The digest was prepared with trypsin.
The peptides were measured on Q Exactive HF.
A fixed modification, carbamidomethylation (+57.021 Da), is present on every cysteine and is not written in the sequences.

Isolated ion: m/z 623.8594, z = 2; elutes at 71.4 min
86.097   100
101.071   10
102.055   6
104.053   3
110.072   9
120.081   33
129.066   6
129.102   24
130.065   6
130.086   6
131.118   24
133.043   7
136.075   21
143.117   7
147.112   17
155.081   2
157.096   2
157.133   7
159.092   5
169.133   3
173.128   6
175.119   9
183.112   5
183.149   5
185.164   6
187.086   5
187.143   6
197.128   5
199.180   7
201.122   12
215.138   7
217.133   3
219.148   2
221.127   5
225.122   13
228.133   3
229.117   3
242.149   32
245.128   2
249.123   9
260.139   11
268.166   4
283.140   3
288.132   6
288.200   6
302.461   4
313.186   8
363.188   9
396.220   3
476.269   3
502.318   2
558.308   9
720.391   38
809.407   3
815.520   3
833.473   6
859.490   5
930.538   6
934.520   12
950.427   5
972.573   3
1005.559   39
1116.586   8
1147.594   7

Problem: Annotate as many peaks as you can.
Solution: 86.097 imm(L/I); 1005.559 y9; 720.391 y6; 120.081 imm(F); 242.149 b2; 129.102 y1-H2O; 147.112 y1; 225.122 b2-NH3; 201.122 int(IS); 934.520 y8; 101.071 imm(Q); 363.188 y3; 558.308 y10-H2O++; 313.186 b3; 1116.586 y10-NH3; 215.138 int(TL); 173.128 int(IS-CO); 187.143 int(TL-CO); 130.086 y1-NH3; 833.473 y7; 102.055 imm(E); 197.128 int(TL-H2O); 183.112 int(IS-H2O); 396.220 b4-H2O; 217.133 int(PF-CO); 476.269 y4; 245.128 int(PF)

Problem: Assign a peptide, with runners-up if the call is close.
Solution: LQATLPFISEK
P(correct): 0.90
Other candidates: none